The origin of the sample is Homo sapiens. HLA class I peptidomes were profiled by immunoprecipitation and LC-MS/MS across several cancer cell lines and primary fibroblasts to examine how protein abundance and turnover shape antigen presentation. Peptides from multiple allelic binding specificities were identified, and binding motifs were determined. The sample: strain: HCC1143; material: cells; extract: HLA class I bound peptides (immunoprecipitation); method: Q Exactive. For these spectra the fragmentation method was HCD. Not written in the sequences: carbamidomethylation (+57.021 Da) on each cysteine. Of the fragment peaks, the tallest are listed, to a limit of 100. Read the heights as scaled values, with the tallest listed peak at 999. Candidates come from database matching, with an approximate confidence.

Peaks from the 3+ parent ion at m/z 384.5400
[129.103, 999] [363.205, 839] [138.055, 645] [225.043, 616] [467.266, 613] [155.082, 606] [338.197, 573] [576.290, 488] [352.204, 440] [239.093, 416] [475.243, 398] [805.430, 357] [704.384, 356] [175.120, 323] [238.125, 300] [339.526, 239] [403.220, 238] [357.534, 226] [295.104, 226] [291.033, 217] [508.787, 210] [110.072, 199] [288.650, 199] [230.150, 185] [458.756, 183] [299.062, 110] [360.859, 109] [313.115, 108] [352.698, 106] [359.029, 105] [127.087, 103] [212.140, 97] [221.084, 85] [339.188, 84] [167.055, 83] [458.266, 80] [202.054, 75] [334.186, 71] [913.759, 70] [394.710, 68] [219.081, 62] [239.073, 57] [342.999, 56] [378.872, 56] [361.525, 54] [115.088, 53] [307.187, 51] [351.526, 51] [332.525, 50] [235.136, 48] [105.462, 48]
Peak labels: 175.120 (y1 +R), 475.243 (y3 +HY), 238.125 (y3^2+), 576.290 (y4 +T), 288.650 (y4^2+), 704.384 (y5 +K), 352.698 (y5^2+), 805.430 (y6 +T), 403.220 (y6^2+), 467.266 (y7^2+ +K), 360.859 (y8^3+ +M(+15.99)), 219.081 (b2 +AM(+15.99)), 339.188 (b6^2+), 394.710 (y6-NH3^2+), 458.266 (y7-H2O^2+), 458.756 (y7-NH3^2+), 155.082 (b2-CH4SO), 363.205 (prec-CH4SO^3+), 110.072 (imm. H)
ID: AM(+15.99)KTKTHYR [very high]
Modifications: oxidation on M2; Molecular formula: C49H82N16O14S; Error: +5.6 ppm; Share of listed intensity explained: 47%; Protein's organism: Homo sapiens